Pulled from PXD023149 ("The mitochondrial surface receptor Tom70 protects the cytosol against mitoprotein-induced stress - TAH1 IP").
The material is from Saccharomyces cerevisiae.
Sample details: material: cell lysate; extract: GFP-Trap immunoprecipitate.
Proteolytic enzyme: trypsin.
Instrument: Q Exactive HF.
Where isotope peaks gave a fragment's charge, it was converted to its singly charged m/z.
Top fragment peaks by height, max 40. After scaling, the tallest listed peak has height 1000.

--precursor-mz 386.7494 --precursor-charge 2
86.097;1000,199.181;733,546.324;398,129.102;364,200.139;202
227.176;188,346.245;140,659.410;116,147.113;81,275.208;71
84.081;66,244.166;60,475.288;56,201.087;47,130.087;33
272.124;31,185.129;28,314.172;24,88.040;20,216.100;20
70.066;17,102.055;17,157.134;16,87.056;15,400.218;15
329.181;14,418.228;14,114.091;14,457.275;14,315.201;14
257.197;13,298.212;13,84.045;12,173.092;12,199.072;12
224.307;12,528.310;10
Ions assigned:
84.045 E-H2O immonium
84.081 K-NH3 immonium
86.097 L/I immonium
102.055 E immonium
129.102 y1-H2O+
130.087 y1-NH3+
147.113 y1+
157.134 internal LA-CO
173.092 internal AE-CO
185.129 internal LA
199.181 a2+
200.139 internal AK
201.087 internal AE
227.176 b2+
257.197 y2-H2O+
272.124 internal AEA
275.208 y2+
298.212 b3+
314.172 internal LAE
329.181 internal EAK
346.245 y3+
400.218 internal AEAK
457.275 y4-H2O+
475.288 y4+
528.310 y5-H2O+
546.324 y5+
659.410 y6+
Best hit: ILAEAKK
Confidence: 0.50
Other contenders: LLAEAKK, 0.50
Leucine and isoleucine cannot be told apart here.